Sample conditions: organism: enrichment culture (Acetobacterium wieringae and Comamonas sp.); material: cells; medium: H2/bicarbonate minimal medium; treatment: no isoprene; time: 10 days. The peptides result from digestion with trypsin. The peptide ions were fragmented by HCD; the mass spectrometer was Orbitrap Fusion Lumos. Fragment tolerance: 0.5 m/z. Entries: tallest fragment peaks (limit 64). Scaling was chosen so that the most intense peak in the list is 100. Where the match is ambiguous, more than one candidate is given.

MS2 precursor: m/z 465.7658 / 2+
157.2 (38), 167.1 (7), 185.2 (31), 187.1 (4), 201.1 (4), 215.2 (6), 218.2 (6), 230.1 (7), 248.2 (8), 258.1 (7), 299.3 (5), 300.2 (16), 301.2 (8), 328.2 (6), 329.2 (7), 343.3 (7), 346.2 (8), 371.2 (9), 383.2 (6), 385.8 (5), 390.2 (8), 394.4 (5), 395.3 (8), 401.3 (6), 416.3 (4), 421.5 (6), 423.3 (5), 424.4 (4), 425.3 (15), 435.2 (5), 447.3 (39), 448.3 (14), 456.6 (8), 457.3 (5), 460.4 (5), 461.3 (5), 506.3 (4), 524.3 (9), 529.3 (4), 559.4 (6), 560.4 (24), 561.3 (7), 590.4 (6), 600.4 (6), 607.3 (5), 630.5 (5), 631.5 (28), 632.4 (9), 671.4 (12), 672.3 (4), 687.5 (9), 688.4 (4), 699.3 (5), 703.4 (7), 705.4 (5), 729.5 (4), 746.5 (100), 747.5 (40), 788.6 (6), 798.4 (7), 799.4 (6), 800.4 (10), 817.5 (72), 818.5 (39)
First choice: IADAITQAK
Chance of being right: 99%
PTMs: none
Molecular formula: C40H71N11O14
Calculated mass: 929.5182 Da
Precursor error: -1.2 ppm
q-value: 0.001
Observed mass: 929.517 Da
Stretches of unproven order: A8-K9
What each peak is:
* 746.5 = y7
* 817.5 = y8
* 747.5 = y7 13C
* 447.3 = y4
* 818.5 = y8 13C
* 157.2 = a2
* 185.2 = b2
* 631.5 = y6
* 560.4 = y5
* 300.2 = b3
* 448.3 = y4 13C
* 800.4 = y8-NH3
* 371.2 = b4
* 632.4 = y6 13C
* 456.6 = prec-H2O²⁺
* 346.2 = y3
* 167.1 = b2-H2O
* 343.3 = a4
* 329.2 = y3-NH3
* 561.3 = y5 13C
* 328.2 = y3-H2O
* 218.2 = y2
* 201.1 = y2-NH3
* 729.5 = y7-NH3